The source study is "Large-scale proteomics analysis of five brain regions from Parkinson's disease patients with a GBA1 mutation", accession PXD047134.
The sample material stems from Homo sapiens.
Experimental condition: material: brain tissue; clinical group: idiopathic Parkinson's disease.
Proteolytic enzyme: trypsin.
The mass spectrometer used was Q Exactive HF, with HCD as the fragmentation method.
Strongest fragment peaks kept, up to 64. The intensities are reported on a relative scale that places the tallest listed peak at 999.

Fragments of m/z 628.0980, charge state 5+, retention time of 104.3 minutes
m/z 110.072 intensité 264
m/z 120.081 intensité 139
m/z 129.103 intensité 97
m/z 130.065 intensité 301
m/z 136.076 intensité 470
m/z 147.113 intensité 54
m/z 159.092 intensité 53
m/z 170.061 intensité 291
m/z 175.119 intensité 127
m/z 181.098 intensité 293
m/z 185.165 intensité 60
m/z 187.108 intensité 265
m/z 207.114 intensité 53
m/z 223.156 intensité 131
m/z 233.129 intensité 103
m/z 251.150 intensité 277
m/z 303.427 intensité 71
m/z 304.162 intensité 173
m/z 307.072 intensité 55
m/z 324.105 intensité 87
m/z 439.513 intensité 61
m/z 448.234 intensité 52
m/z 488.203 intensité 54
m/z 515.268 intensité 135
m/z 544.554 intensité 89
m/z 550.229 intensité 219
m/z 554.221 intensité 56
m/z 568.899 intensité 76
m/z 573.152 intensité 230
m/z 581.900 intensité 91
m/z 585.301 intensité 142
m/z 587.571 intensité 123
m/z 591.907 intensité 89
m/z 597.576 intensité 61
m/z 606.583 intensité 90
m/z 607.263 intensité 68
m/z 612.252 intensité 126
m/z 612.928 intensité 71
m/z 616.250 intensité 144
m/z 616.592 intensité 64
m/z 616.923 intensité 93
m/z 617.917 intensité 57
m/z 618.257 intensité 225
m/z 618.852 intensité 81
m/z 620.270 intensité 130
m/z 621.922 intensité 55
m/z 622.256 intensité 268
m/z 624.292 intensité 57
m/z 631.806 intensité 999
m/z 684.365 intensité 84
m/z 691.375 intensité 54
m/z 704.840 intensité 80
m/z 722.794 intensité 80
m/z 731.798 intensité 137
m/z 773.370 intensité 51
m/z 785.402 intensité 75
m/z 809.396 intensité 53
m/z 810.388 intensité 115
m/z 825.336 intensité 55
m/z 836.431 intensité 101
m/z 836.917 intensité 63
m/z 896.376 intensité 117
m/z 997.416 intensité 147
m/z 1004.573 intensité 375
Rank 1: YC[+57.0215]PYQNIKPQHYPSIHITAYENDER
Reliability: 90%
Molecular formula: C140H202N38O43S
Bond coverage: 7 of 24
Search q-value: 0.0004
Source protein: Prolyl endopeptidase-like (PREPL, Q4J6C6)
Species: Homo sapiens
Neutral mass: 3135.454 Da
Order taken from the database: Y1-C2, P3-I15, H16-I17, Y20-D23
Ions assigned: immonium H 110.072, immonium Y 136.076, y1 175.119, y2 304.162, b2 324.105, y10^2 624.292, y6 825.336, y7 896.376, y8 997.416